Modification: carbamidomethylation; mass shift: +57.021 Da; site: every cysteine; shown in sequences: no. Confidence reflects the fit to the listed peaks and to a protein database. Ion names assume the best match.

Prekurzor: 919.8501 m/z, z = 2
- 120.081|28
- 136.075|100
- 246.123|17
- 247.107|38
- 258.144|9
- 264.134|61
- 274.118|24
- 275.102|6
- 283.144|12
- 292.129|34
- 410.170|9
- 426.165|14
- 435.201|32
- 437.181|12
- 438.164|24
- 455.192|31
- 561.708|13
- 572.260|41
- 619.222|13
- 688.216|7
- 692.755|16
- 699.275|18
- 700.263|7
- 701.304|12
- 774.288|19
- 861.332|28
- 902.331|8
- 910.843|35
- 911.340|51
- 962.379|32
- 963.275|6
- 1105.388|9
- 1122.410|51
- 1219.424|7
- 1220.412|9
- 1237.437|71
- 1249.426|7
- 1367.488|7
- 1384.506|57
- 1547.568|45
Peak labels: y3 +CQK at 435.20, y4 +H at 572.26, y5 +E at 701.30, y6 +C at 861.33, y7 +T at 962.38, y8 +C at 1122.41, y8^2 at 561.71, y9 +D at 1237.44, y9^2 at 619.22, y10 +F at 1384.51, y10^2 at 692.76, y11 +Y at 1547.57, y11^2 at 774.29, b2 +QY at 292.13, b3 +Y at 455.19, y2-17 at 258.14, y8-17 at 1105.39, y9-18 at 1219.42, y9-17 at 1220.41, y10-17 at 1367.49, b2-18 at 274.12, b2-17 at 275.10, b3-18 at 437.18, b3-17 at 438.16, b5-18 at 699.28, b5-17 at 700.26, b9-18 at 1249.43, a2 at 264.13, prec-18^2 at 910.84, prec-17^2 at 911.34, internal YFD at 426.17, Imm-F at 120.08, Imm-Y at 136.08
Best match: QYYFDCTCEHCQK
Posterior probability: 0.99
Could also be: none in contention
Modified residues: only the fixed ones
Calculated monoisotopic mass: 1837.6858 Da
Share of listed intensity explained: 90%
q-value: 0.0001
Source protein: Histone-lysine N-methyltransferase SMYD1 (SMYD1, Q8NB12)
Position in protein: 269-281
Taxon: Homo sapiens
Observed mass: 1837.686 Da
Residues the ladder does not order: Q1-Y2, C11-K13

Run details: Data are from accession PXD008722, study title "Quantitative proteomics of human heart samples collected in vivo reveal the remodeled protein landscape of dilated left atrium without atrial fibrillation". The specimen is from Homo sapiens. Recorded for this sample: material: right atrium biopsy; clinical group: mitral valve regurgitation; fraction: 12. Peptides were produced with trypsin as the protease. MS instrument: Q Exactive | fragmentation: HCD.